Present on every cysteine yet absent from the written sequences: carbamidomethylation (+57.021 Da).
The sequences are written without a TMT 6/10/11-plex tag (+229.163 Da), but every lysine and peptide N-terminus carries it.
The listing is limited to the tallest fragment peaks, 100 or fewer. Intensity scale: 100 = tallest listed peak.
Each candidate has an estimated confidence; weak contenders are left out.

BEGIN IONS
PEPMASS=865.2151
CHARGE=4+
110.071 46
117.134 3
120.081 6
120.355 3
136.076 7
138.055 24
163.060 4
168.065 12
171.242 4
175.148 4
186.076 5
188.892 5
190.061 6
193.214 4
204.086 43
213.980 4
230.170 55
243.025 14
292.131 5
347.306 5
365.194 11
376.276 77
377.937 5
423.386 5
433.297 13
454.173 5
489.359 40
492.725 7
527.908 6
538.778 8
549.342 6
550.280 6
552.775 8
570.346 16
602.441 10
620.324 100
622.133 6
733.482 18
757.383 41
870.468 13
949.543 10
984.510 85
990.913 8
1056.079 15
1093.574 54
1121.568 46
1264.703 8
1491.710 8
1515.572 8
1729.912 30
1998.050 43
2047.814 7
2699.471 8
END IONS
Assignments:
376.276	y1
489.359	y2
602.441	y3
733.482	y4
1264.703	y9
949.543	y12++
620.324	b3
757.383	b4
870.468	b5
984.510	b6
1121.568	b7
552.775	b7-NH3++
1093.574	a7
365.194	int. HLN
570.346	int. PDK
110.071	H immonium
120.081	F immonium
230.170	tag ion
Hits:
- QFDHLNHLNPDKFESTDLDMLIK: very strong, 99%
Modified residues: only the fixed ones | Formula: C147[13C]12H248N35[15N]3O45S | Error: -0.2 ppm | Cleavages seen: 11 of 22 | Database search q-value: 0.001 | Protein: Nucleobindin-2 (NUCB2, P80303) | Neutral mass: 3456.831 Da

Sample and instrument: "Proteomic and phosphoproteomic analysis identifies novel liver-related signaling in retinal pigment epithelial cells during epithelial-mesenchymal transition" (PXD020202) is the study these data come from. The sample was taken from Homo sapiens. Sample conditions: strain: hiPSC-derived retinal pigment epithelium (from IMR-90 fibroblast iPSCs); material: cells. Protease for the digest: trypsin. The spectra were recorded on Q Exactive. Fragments with a clear isotope pattern were recalculated as singly charged ions.